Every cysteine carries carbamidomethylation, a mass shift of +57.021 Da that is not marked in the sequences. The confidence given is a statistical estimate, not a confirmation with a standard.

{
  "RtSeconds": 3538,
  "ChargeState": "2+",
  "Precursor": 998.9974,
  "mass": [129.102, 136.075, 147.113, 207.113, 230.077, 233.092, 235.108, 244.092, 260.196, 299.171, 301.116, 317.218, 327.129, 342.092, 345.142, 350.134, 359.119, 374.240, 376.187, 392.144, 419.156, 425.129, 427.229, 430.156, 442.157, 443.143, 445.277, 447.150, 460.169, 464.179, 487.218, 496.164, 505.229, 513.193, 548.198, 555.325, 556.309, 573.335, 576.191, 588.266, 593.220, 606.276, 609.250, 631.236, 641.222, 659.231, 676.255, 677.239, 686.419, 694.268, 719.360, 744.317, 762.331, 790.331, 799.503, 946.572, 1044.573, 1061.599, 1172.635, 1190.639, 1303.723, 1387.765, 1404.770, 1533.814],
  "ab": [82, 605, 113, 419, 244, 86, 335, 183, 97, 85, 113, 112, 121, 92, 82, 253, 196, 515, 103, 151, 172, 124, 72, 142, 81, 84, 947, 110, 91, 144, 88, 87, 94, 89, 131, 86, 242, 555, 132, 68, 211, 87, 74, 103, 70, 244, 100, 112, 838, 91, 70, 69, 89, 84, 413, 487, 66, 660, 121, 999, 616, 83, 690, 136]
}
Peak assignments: y1+ (147.113), y2+ (260.196), y3+ (317.218), y4+ (374.240), y5+ (445.277), y6+ (573.335), y7+ (686.419), y8+ (799.503), y9+ (946.572), y10+ (1061.599), y11+ (1190.639), y12+ (1303.723), y13+ (1404.770), y14+ (1533.814), b2+ (235.108), b3+ (350.134), b4+ (464.179), b5+ (593.220), b6+ (694.268), y1-H2O+ (129.102), y6-NH3+ (556.309), y10-NH3+ (1044.573), y11-H2O+ (1172.635), b4-NH3+ (447.150), b5-NH3+ (576.191), b6-H2O+ (676.255), b6-NH3+ (677.239), b7-NH3+ (790.331), a2+ (207.113), int. DN (230.077), int. NE (244.092), int. AGGL (299.171), int. ADN (301.116), int. NET-H2O (327.129), int. NET (345.142), int. DNE (359.119), int. DFI (376.187), int. EDF (392.144), int. ADNE (430.156), int. DNET (460.169), int. LEDF (505.229), Imm-Y (136.075)
Sequences that fit: {"YADNETLEDFILQAGGLK": 0.99}
PTMs: none
Elemental formula: C89H137N21O31
Calculated monoisotopic mass: 1995.9789 Da
Precursor mass error: +0.7 ppm
Cleavages seen: 16 of 17
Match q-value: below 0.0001
Observed mass: 1995.980 Da

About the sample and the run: In terms of species, the sample is from Prevotella intermedia ATCC 25611 = DSM 20706. Enzyme used for proteolysis: trypsin. Recorded on Orbitrap Fusion Lumos.